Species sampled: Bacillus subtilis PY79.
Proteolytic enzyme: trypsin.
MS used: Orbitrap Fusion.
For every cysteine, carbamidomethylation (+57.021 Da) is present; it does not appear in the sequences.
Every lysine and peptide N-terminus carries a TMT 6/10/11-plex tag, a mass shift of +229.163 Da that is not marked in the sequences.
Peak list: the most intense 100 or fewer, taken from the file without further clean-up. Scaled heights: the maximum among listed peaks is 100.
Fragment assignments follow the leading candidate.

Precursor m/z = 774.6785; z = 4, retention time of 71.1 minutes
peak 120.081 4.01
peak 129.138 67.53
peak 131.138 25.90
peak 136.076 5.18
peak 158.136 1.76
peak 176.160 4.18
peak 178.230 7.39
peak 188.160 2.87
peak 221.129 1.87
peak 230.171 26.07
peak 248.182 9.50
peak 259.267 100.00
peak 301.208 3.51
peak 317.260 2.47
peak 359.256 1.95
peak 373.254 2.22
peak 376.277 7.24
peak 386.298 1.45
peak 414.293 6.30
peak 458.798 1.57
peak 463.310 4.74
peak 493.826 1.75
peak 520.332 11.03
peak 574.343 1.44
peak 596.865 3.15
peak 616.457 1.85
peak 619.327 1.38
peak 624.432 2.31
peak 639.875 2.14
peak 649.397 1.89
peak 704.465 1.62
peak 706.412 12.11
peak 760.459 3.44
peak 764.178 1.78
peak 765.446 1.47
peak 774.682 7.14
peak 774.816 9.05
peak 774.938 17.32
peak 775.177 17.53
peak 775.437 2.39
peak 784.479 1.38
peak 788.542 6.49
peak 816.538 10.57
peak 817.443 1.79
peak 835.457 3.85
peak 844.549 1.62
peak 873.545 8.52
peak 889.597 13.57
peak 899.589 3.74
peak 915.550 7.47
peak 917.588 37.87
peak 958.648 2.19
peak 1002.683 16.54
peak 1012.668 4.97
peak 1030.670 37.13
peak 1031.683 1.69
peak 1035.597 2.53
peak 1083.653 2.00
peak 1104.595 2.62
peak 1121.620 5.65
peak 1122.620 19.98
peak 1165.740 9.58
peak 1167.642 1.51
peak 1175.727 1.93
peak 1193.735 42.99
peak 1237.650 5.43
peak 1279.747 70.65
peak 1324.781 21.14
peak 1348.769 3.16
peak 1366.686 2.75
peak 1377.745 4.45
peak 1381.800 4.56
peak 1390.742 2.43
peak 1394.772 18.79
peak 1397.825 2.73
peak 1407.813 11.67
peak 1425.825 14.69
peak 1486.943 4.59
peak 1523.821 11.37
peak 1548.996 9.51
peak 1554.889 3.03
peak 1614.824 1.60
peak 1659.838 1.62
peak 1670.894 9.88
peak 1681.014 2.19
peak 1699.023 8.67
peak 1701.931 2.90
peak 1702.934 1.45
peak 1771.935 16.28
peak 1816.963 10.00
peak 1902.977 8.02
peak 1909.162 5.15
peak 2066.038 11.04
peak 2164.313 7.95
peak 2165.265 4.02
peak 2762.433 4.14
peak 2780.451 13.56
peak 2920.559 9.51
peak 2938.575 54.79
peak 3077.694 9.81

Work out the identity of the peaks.
376.277 y1 | 463.310 y2 | 520.332 y3 | 706.412 y4 | 835.457 y5 | 596.865 y6^2 | 1279.747 y7 | 1394.772 y8 | 1523.821 y9 | 1670.894 y10 | 1771.935 y11 | 1902.977 y12 | 2066.038 y13 | 373.254 b3^2 | 816.538 b4 | 917.588 b5 | 1030.670 b6 | 1193.735 b7 | 1324.781 b8 | 1425.825 b9 | 1701.931 b11 | 1816.963 b12 | 817.443 y5-H2O | 1377.745 y8-NH3 | 1012.668 b6-H2O | 1175.727 b7-H2O | 1407.813 b9-H2O | 1554.889 b10-H2O | 1122.620 b14-NH3^2 | 616.457 a2 | 788.542 a4 | 889.597 a5 | 1165.740 a7 | 1397.825 a9 | 774.682 precursor^4 | 574.343 internal SKE | 120.081 imm. F | 136.076 imm. Y | 230.171 cleaved tag | 129.138 reporter ion | 131.138 reporter ion | 774.938 precursor^4 13C | 1702.934 b11 13C

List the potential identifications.
GKTATIYMTFEN[Deamidated]SKEWGSK 98%

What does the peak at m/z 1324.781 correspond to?
m/z 1324.781 corresponds to b8, i.e. the first 8 residues (GKTATIYM), charge 1+.

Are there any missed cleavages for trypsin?
2, namely after K2 and K14.